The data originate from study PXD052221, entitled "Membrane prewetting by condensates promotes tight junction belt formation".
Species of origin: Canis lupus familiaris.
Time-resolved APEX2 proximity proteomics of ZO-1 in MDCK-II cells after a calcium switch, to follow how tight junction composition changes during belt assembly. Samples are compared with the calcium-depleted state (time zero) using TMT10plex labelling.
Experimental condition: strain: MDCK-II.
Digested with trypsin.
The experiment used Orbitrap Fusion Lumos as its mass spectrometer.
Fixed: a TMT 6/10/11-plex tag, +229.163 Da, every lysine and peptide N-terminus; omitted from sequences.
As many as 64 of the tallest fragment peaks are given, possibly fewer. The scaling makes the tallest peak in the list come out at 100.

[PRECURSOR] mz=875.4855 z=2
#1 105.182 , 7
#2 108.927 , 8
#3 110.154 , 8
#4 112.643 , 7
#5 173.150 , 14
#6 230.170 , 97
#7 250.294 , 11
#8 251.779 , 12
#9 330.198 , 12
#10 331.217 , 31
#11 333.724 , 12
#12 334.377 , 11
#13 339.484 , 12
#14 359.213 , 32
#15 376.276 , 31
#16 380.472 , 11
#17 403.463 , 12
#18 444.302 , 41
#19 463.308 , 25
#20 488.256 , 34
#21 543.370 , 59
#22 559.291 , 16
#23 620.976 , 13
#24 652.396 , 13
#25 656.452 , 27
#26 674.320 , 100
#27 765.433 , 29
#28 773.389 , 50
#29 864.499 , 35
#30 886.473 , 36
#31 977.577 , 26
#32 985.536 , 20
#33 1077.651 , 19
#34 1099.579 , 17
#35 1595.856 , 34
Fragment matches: 376.276: y1 +K, 463.308: y2 +S, 765.433: y5 +NST, 864.499: y6 +V, 977.577: y7 +I, 359.213: b1 +E, 488.256: b2 +E, 559.291: b3 +A, 674.320: b4 +D, 773.389: b5 +V, 886.473: b6 +I, 985.536: b7 +V, 1099.579: b8 +N, 331.217: a1, 230.170: whole tag
Peptide call: EEADVIVNSTSK [99%]
Formula: C69[13C]8H130N16[15N]2O27
Calculated mass: 1748.9562 Da
Bonds covered: 10 of 11
Precursor neutral mass: 1748.956 Da